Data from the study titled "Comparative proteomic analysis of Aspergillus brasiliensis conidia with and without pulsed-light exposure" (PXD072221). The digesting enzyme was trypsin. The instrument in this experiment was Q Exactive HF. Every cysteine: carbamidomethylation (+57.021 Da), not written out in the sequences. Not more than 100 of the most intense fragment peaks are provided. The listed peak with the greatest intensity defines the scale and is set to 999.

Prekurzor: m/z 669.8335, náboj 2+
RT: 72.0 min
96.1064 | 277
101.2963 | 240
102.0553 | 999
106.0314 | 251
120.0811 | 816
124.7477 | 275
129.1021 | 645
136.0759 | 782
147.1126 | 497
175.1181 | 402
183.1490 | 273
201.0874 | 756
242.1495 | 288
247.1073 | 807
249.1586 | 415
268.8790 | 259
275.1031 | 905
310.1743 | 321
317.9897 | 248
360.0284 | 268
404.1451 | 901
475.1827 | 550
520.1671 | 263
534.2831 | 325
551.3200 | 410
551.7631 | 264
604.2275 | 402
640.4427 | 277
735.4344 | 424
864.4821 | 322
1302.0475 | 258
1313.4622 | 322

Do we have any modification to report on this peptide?
Yes, list cyclisation to pyroglutamate on the N-terminus.

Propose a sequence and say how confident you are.
[Gln->pyro-Glu]-QYEAEAIQLYK
Conf.: 99%

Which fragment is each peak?
m/z 102.0553: imm(E)
m/z 129.1021: y1-H2O
m/z 136.0759: imm(Y)
m/z 147.1126: y1
m/z 201.0874: EA internal
m/z 242.1495: IQ internal
m/z 247.1073: a2
m/z 275.1031: b2
m/z 310.1743: y2
m/z 404.1451: b3
m/z 475.1827: b4
m/z 551.3200: y4
m/z 604.2275: b5
m/z 735.4344: y6
m/z 864.4821: y7

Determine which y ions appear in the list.
y1, y2, y4, y6 and y7.

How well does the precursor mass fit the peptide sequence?
The error is +1.6 ppm, given a calculated m/z of 669.8324.

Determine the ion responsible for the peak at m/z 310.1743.
For m/z 310.1743, the assignment is y2: the last 2 residues (YK), charge 1+.

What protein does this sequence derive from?
Nephrocystin 3-like N-terminal domain-containing protein (ASPBRDRAFT_211648, A0A1L9U3L0), residues 1406 to 1416.